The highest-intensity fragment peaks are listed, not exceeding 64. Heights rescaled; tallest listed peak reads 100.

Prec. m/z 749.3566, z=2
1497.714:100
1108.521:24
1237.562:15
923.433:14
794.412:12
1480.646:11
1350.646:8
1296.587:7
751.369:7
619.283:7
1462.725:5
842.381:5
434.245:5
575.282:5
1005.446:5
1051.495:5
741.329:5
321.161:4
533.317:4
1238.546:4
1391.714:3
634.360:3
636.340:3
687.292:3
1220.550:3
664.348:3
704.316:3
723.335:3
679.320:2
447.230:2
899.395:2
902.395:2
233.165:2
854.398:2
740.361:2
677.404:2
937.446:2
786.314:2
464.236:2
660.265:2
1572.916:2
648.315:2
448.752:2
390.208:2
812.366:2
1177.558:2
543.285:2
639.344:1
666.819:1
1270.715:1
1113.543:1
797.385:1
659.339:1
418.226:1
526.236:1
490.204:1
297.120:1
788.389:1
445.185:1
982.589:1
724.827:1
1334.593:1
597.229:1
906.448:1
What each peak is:
321.161	y2 +C(pam)K
434.245	y3 +L
533.317	y4 +V
634.360	y5 +T
923.433	y7 +EC(cam)
1051.495	y8 +Q
1108.521	y9 +G
1237.562	y10 +E
619.283	y10++
1350.646	y11 +L
390.208	b3 +FLE
447.230	b4 +G
575.282	b5 +Q
704.316	b6 +E
1177.558	b10
1220.550	y10-NH3
666.819	y11-H2O++
687.292	b6-NH3
1334.593	b11-NH3
233.165	a2
740.361	prec-H2O++
1497.714	prec
Proposed sequence: FLEGQEC(cam)TVLC(pam)K
Confidence in the match: 75%
Alternative assignments: something unlisted [25%]
Precursor neutral mass: 1496.699 Da

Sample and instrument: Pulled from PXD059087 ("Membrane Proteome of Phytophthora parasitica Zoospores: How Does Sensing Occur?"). The sample analysed here came from Phytophthora nicotianae. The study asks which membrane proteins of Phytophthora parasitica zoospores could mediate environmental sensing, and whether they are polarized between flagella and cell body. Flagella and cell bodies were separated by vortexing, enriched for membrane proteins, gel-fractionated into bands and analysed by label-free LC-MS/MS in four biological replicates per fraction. Sample details: material: zoospore flagella membrane fraction; time: zoospore stage; medium: V8 liquid medium, then 2% water agar for 7 days, zoospores released in water; extract: membrane-enriched (Mem-PER), SDS-PAGE gel band in-gel tryptic digest. Enzyme: trypsin. Instrument of acquisition: timsTOF Pro.